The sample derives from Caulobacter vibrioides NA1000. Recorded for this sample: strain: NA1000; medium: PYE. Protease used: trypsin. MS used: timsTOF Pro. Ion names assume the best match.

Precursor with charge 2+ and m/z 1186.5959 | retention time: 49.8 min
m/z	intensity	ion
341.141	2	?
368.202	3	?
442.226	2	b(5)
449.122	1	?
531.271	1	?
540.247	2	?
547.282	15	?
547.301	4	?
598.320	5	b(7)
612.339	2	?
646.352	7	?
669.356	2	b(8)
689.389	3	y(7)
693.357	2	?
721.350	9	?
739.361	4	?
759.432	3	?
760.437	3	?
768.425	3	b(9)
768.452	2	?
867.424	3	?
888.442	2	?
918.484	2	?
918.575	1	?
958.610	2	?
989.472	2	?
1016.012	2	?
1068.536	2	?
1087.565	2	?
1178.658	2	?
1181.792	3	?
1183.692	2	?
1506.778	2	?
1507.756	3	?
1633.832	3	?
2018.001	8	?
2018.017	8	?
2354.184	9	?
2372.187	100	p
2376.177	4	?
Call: GDGIVGVAVC(cam)NADQDVLLTTAAGR (confidence 60%)